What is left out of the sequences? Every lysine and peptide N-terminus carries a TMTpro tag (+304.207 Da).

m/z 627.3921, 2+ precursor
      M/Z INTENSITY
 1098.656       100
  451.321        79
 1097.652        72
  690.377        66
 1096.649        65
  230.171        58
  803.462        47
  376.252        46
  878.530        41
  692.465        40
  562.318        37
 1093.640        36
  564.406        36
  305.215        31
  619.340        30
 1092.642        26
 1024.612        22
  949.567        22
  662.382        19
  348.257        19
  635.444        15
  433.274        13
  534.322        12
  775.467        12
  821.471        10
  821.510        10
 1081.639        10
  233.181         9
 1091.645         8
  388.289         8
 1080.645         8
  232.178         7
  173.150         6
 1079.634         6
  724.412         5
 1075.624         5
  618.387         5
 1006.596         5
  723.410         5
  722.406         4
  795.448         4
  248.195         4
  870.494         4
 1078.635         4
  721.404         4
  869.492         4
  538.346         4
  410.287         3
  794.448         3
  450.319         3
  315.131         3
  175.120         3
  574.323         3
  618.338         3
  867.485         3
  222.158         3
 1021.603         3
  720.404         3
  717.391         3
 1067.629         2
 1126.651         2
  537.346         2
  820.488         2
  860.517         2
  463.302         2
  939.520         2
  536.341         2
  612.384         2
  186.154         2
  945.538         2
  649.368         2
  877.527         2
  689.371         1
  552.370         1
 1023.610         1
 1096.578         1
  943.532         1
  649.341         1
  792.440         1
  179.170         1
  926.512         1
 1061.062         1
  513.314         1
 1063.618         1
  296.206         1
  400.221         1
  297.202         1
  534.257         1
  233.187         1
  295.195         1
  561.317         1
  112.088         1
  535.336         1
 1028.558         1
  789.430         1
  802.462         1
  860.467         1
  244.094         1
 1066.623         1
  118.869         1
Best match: AGEGALK (99%)
Calculated monoisotopic mass: 1252.7636 Da
Mass error: +4.8 ppm
Intensity explained: 48%
Cleavages seen: 6 of 6
Protein's organism: Mus musculus
Identified fragments:
mz,ion
451.32,y1
564.41,y2
635.44,y3
692.47,y4
821.51,y5
878.53,y6
376.25,b1
433.27,b2
562.32,b3
619.34,b4
690.38,b5
803.46,b6
860.52,y6-H2O
348.26,a1
534.32,a3
662.38,a5
775.47,a6
618.39,p-H2O 2+
244.09,int GEG
315.13,int GEGA
305.22,intact tag

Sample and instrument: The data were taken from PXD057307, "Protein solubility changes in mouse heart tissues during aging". The biological material was derived from Mus musculus. Protease: trypsin. Instrument used: Q Exactive HF. Fragmentation used: HCD.